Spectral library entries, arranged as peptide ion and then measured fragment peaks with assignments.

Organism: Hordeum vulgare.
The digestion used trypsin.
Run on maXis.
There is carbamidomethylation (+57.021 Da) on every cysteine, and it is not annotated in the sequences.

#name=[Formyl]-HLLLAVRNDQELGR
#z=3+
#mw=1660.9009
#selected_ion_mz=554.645
261.1366; 11 <b2-H2O>
261.1576; 6
270.1849; 6
276.1742; 25
279.1476; 100 <b2>
295.1651; 6
330.1455; 6
343.1302; 9
345.2242; 28 <y3>
348.1964; 9
355.1577; 8
361.1898; 6
364.2383; 12 <a3>
370.1866; 6
371.2469; 7
374.2197; 19 <b3-H2O>
377.2048; 6
386.1834; 6 <internal RND>
389.2579; 29
392.2330; 53 <b3>
408.2029; 7
412.2227; 5
416.2630; 6 <b7++>
429.2414; 7
435.1787; 6
439.2306; 6
444.2415; 5
461.2773; 5
474.2715; 6 <y4>
480.2733; 6
487.2529; 6
487.3094; 7 <b4-H2O>
497.2731; 7
505.3129; 19 <b4>
511.2574; 7
513.2325; 8
528.2752; 9
537.2814; 7
544.2941; 6
556.2894; 10
558.3493; 6 <b5-H2O>
577.3511; 7
585.3226; 7
594.3618; 6
602.3274; 35 <y5>
618.3220; 7
635.8520; 7 <y11++>
636.3507; 10 <y11++ 13C>
644.3297; 5
649.3380; 6
653.3860; 6
662.3475; 5
669.3803; 7
692.3943; 23 <y12++>
700.4103; 7
717.3569; 5 <y6>
748.9321; 7 <y13++>
763.4164; 6
777.3704; 9
782.4562; 6
788.4315; 9
793.4292; 6
813.3851; 7 <y7-H2O>
926.4790; 5
$$$$
How sure: strong

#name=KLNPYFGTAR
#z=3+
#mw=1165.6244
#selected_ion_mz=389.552
261.1212; 3
269.1241; 4
273.1809; 3
278.1496; 5
284.1958; 3
286.1692; 3
288.1380; 4
289.1590; 3
294.1823; 5
302.1511; 3
306.1548; 5
308.1624; 4
311.1367; 3
311.1712; 10
311.2082; 9
311.2415; 5
313.1497; 5
319.1732; 4
321.1906; 6
324.8587; 4
325.1639; 6
330.1772; 8 <y3-NH3>
330.2039; 3
336.1586; 3
338.2272; 20
338.2581; 12
339.2056; 17 <b3-NH3>
343.2018; 3
347.2071; 12 <y3>
356.2312; 21 <b3>
362.2281; 3
367.6895; 7
369.1897; 8
375.1707; 5 <internal NPY>
375.1909; 5
375.2445; 3
386.2182; 11 <y4-H2O>
387.2006; 9 <y4-NH3>
402.1904; 3
402.2212; 3
404.2282; 100 <y4>
407.1835; 5
415.2442; 4
418.2411; 7
425.2946; 5
435.2745; 9 <b4-H2O>
436.2598; 13 <b4-NH3>
453.2862; 25 <b4>
457.2364; 7
470.3101; 3
473.2636; 3
490.2621; 3
501.2862; 3
501.3163; 4
516.2557; 7
517.3170; 5
531.3275; 11
533.2771; 14
551.2975; 78 <y5>
551.5025; 3
588.3565; 7 <a5>
598.3409; 5 <b5-H2O>
600.3221; 4
616.3502; 15 <b5>
$$$$
How sure: very strong

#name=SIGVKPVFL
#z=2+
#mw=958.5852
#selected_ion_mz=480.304
258.1450; 17 <b3>
262.1943; 5
263.1416; 3
267.1813; 12
271.1960; 3
276.1164; 5
279.1719; 100 <y2>
280.2040; 5
285.1926; 13 <internal GVK>
290.1903; 11
297.2297; 5
299.1906; 6
307.2159; 26
308.2011; 12
309.1710; 4
312.1945; 10
325.2261; 48 <internal VKP>
326.2359; 6
329.2168; 21 <a4>
331.1620; 5
339.2037; 5 <b4-H2O>
339.2422; 3
344.1984; 67 <internal PVF>
353.2203; 16
357.2160; 18 <b4>
357.2990; 3
360.1656; 7
363.2393; 3
367.2275; 3
373.2268; 9
378.2352; 6 <y3>
382.2472; 14 <internal GVKP>
387.2417; 7
400.2210; 7
414.2574; 12
419.2266; 3
427.2776; 18
432.2621; 15
444.2982; 9
446.2608; 3
452.2875; 10
453.3198; 11
454.2798; 8
458.2645; 4
458.3398; 3
463.3053; 8
472.2945; 52 <internal KPVF>
472.3978; 3
475.2928; 81 <y4>
485.3097; 7 <b5>
500.2929; 6
506.3214; 3
525.3412; 4
563.3576; 5
582.3570; 5 <b6>
585.3707; 8
600.3922; 8
603.3880; 22 <y5>
613.3756; 5
628.3840; 23
653.4355; 6 <a7>
681.4339; 13 <b7>
759.4816; 28 <y7>
828.4961; 5 <b8>
$$$$
How sure: very strong

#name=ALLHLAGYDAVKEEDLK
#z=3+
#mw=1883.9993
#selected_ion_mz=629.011
251.1505; 8 <internal LH>
259.1531; 8
260.1983; 100 <y2>
298.2114; 13 <b3>
299.1555; 12
303.1768; 11
323.1937; 10
356.1110; 9
364.2253; 10
367.1995; 9
370.2326; 10
372.1410; 9
375.2195; 11 <y3>
377.2186; 8
383.1895; 9
399.2317; 16
407.2792; 29 <a4>
414.2567; 10
430.2393; 11
435.2740; 56 <b4>
444.2217; 15
448.2551; 9
466.2584; 9 <y8++>
469.2470; 11
481.2757; 10
483.7085; 14
502.2191; 31 <internal KEED>
504.2686; 20 <y4>
515.3328; 9
520.2441; 10
520.3621; 15 <a5>
548.3576; 40 <b5>
554.2961; 10
555.8021; 9
574.3553; 10
597.3743; 8
601.2888; 8
609.3157; 14
615.3044; 25 <y5-H2O>
619.3930; 36 <b6>
631.3824; 14
633.3125; 21 <y5>
633.8158; 22 <y11++>
641.3207; 9
658.3104; 8
664.8236; 9
668.3342; 8
672.3249; 9
676.4198; 9 <b7>
690.3675; 8
696.3701; 11
701.4365; 11
720.3477; 12
725.8854; 11 <y13++>
727.3442; 8
742.3782; 12
761.4098; 24 <y6>
770.3876; 8
839.4850; 10 <b8>
849.5345; 8
860.4806; 12 <y7>
916.4456; 14
954.5126; 19 <b9>
1025.5463; 18 <b10>
$$$$
How sure: very strong